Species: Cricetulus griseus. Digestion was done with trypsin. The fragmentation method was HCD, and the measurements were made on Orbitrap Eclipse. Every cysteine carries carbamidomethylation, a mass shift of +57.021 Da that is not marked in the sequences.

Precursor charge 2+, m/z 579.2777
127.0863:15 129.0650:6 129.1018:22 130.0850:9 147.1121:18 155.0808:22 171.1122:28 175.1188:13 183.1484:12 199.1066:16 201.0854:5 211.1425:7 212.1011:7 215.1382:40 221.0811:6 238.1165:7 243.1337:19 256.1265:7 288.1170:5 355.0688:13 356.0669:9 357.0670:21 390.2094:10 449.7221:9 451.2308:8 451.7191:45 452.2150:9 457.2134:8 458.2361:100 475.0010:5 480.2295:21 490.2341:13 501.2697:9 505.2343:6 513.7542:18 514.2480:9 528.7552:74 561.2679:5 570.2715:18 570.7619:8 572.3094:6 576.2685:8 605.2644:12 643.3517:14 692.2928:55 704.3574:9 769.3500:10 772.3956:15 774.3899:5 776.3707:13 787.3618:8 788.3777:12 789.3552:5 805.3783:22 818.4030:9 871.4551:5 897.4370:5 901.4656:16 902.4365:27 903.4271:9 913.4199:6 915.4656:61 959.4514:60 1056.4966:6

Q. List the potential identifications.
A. TPGPLSDNNSR - 99%

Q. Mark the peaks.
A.
127.0863  int. PG-CO
155.0808  int. PG
171.1122  a2
175.1188  y1
183.1484  int. PL-CO
199.1066  b2
211.1425  int. PL
238.1165  b3-H2O
256.1265  b3
451.7191  y8²⁺
480.2295  y9²⁺
490.2341  y4
528.7552  y10²⁺
570.2715  precursor-H2O²⁺
570.7619  precursor-NH3²⁺
605.2644  y5
692.2928  y6
787.3618  y7-H2O
805.3783  y7
902.4365  y8
959.4514  y9
1056.4966  y10